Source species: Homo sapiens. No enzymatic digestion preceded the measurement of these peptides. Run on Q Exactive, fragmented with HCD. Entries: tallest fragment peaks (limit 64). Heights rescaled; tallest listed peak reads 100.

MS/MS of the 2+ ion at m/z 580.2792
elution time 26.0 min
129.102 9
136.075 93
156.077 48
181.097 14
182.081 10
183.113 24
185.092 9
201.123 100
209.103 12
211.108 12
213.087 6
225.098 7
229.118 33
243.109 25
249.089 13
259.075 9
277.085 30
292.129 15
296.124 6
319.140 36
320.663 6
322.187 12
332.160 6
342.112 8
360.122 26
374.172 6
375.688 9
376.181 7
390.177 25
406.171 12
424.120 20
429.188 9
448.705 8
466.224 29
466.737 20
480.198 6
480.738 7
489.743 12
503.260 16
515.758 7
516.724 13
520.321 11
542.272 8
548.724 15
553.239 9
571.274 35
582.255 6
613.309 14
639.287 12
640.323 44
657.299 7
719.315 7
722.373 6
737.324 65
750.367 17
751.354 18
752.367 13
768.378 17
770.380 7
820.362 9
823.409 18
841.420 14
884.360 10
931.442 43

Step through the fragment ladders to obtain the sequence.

The precursor sits at m/z 580.2792 with charge 2+, so the neutral mass is 1158.544 Da.

Starting from water plus a proton (19.018), the y series reads from the C-terminus:
y1 182.081: +163.063 = Y
y2 319.140: +137.059 = H
y3 390.177: +71.037 = A
y4 503.260: +113.083 = L/I
y5 640.323: +137.063 = H
y6 768.378: +128.055 = Q
y7 931.442: +163.064 = Y
Last y ion to MH+: 228.11 = a gap (could be D + L/I, or E + V, or M + P, in either order)

Beginning at a proton (1.007), read the b ions from the N-terminus:
b2 229.118: +228.111 = a gap (could be D + L/I, or E + V, or M + P, in either order)
b 657.299: +428.181 = a gap, not read here
b 770.380: +113.081 = L/I
b 841.420: +71.040 = A
Remaining mass between the last b ion and MH+ - H2O: 300.12 = a gap (could be H + Y, or N + W, in either order)

So far the sequence reads [gap 228.111]YQHLAHY, with masses in place of the unread parts. I and L are not distinguished.

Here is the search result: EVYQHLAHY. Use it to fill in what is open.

- EV: calculated 228.111, observed 228.111
Total: 1158.546 Da calculated, 1158.544 Da from the precursor.

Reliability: 99%
Peaks accounted for:
ion	m/z
imm. Y	136.075
y1	182.081
a2	201.123
int. AH	209.103
b2-H2O	211.108
b2	229.118
int. YQ	292.129
y2	319.140
y5++	320.663
int. HLA	322.187
b3-H2O	374.172
y6-NH3++	376.181
y3	390.177
int. YQH	429.188
y7++	466.224
b8-H2O++	480.738
b8++	489.743
y4	503.260
y8++	515.758
int. YQHL	542.272
p-H2O++	571.274
b5-H2O	639.287
y5	640.323
b5	657.299
y6-NH3	751.354
b6-H2O	752.367
y6	768.378
b6	770.380
b7-H2O	823.409
b7	841.420
y7	931.442